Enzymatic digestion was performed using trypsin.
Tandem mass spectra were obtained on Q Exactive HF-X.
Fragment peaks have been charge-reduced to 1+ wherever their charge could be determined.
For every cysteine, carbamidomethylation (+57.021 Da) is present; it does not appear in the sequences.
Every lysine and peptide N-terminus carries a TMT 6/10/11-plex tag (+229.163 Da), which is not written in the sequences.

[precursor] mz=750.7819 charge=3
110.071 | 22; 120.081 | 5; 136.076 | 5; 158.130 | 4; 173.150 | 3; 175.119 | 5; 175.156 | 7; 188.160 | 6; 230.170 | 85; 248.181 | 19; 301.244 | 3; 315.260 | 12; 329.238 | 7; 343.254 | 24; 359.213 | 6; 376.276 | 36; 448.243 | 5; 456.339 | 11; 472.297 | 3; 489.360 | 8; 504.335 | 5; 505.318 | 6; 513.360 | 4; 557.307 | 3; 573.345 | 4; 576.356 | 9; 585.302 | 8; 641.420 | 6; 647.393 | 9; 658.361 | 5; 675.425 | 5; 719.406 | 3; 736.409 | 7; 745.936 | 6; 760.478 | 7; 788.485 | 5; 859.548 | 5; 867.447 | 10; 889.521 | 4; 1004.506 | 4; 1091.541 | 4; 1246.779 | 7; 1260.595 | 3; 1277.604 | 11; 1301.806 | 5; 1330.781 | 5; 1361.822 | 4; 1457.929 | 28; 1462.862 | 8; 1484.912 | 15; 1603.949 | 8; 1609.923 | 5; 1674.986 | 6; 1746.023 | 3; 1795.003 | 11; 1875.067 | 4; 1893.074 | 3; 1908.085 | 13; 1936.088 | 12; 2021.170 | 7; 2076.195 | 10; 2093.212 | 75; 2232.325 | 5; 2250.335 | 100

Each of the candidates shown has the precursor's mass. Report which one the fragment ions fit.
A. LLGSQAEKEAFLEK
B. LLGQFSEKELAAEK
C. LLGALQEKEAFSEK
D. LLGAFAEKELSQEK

B
b and y ions matched to peaks: 9 for A, 22 for B, 9 for C and 9 for D.

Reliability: very high
Annotation: 120.081 is imm F, 230.170 is tag ion, 315.260 is a(1), 343.254 is b(1), 376.276 is y(1), 456.339 is b(2), 505.318 is y(2), 513.360 is b(3), 576.356 is y(3), 641.420 is b(4), 647.393 is y(4), 745.936 is b(9)^2+, 760.478 is y(5), 788.485 is b(5), 889.521 is y(6), 1246.779 is y(7), 1361.822 is b(8), 1462.862 is y(9), 1603.949 is b(10), 1609.923 is y(10), 1674.986 is b(11), 1746.023 is b(12), 1795.003 is y(12), 1875.067 is b(13), 1908.085 is y(13), 2250.335 is prec